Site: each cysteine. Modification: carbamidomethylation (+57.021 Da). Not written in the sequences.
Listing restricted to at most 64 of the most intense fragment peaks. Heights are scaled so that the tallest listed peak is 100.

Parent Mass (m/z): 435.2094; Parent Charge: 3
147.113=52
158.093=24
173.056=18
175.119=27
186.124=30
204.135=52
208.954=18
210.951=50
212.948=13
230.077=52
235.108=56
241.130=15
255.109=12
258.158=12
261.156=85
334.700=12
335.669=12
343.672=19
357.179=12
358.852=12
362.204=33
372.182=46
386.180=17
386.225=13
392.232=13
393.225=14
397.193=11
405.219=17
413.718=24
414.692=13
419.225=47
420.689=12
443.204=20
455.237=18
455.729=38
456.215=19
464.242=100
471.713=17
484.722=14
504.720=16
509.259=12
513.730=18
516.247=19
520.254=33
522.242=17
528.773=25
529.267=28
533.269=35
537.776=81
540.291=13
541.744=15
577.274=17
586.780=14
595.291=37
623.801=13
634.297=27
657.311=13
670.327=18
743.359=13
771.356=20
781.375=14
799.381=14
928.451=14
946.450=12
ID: GGDFTRHNGTGGK, probability 99%
Theoretical neutral mass: 1302.6065 Da | Matched intensity: 66% | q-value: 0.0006 | Protein's organism: Equus caballus | Observed mass: 1302.606 Da | Peptide ends: one end was not made by the enzyme | Order not shown by the fragments: none
Ion assignments: 464.242 y9++, 261.156 y3, 537.776 y10++, 147.113 y1, 230.077 b3, 204.135 y2, 419.225 y5, 455.729 y9-NH3++, 595.291 y11++, 533.269 y6, 520.254 internal DFTR, 362.204 y4, 186.124 y2-H2O, 529.267 y10-NH3++, 634.297 b6, 528.773 y10-H2O++, 413.718 y8++, 443.204 b8++, 771.356 b7, 516.247 y6-NH3, 173.056 internal GD, 670.327 y7, 455.237 y9-H2O++, 386.180 b7++, 471.713 b9++, 522.242 b10++, 541.744 b11-H2O++, 586.780 y11-NH3++, 743.359 a7, 623.801 y12++, 358.852 y10+++, 335.669 y7++, 509.259 internal TRHN, 258.158 internal TR, 397.193 y11+++

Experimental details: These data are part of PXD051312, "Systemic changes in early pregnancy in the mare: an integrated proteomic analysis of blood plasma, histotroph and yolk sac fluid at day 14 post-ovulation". Organism(s): Equus caballus. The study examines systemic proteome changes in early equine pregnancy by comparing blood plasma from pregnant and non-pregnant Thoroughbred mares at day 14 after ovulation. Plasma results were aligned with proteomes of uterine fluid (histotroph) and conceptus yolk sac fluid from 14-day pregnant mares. Enzyme: trypsin. The method of fragmentation was HCD.